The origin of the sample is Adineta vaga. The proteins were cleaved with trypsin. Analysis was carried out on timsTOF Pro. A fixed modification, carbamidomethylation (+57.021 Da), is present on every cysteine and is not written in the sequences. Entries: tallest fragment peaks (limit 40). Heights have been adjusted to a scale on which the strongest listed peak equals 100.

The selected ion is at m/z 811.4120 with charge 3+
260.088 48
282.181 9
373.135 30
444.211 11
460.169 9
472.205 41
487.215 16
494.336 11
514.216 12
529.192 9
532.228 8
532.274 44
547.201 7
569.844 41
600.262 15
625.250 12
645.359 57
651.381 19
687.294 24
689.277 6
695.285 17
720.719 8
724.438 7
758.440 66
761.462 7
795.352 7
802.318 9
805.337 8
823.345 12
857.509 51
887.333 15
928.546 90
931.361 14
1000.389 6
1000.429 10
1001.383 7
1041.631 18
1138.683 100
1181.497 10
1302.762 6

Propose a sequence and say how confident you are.
[Acetyl]-ASGDVQSDESLYPIAVLIDELR
How sure: very strong

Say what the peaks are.
260.09 is SGD internal, 282.18 is PIA internal, 373.14 is b4, 444.21 is a5, 460.17 is QSDE internal, 472.21 is b5, 494.34 is PIAVL internal, 532.27 is y4, 569.84 is y10²⁺, 600.26 is b6, 645.36 is y5, 651.38 is y11²⁺, 687.29 is b7, 758.44 is y6, 802.32 is b8, 857.51 is y7, 928.55 is y8, 931.36 is b9, 1000.39 is b10-H2O, 1041.63 is y9, 1138.68 is y10